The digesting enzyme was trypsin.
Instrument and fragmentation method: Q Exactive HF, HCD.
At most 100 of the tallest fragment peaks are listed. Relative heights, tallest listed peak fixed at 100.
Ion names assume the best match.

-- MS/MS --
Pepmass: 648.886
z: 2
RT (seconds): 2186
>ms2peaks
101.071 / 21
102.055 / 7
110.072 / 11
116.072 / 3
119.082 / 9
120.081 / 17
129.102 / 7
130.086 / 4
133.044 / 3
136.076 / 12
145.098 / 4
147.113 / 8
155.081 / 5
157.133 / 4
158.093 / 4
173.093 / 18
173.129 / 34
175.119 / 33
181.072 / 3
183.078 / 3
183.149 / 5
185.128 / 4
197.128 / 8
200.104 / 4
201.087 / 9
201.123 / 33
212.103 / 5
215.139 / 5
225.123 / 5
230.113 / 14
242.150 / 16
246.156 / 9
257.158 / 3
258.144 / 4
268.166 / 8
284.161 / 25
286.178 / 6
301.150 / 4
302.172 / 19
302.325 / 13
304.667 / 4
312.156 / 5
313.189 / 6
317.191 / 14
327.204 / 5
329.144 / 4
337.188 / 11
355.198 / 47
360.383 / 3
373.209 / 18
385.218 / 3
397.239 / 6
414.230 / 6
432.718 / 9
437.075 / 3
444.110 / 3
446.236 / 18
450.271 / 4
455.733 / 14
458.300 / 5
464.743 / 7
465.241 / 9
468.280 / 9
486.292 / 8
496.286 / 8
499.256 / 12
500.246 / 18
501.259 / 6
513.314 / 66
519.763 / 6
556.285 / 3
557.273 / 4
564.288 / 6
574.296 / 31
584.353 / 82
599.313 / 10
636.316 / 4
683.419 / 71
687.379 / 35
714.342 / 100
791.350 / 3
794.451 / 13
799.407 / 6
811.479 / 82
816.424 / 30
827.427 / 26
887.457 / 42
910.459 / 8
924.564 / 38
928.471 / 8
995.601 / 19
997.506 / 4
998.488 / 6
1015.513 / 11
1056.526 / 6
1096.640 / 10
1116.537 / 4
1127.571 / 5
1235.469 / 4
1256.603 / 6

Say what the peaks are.
175.119	y(1) +R
513.314	y(4) +PIQ
584.353	y(5) +A
683.419	y(6) +V
811.479	y(7) +Q
924.564	y(8) +L
995.601	y(9) +A
1096.640	y(10) +T
201.123	b(2) +SL
302.172	b(3) +T
373.209	b(4) +A
486.292	b(5) +L
158.093	y(1)-17
496.286	y(4)-17
794.451	y(7)-17
284.161	b(3)-18
355.198	b(4)-18
468.280	b(5)-18
173.129	a(2)
458.300	a(5)
145.098	TA-28 internal
155.081	TA-18 internal
157.133	AL-28 internal
173.093	TA internal
185.128	AL internal
197.128	LT-18 internal
215.139	LT internal
242.150	LQ internal
268.166	VAP internal
286.178	LTA internal
313.189	ALQ internal
101.071	Q immonium

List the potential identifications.
1. SLTALQVAPIQR | high

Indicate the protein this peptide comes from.
Putative SUN domain protein (QR46_0747, A0A132NYR4), residues 93 to 104.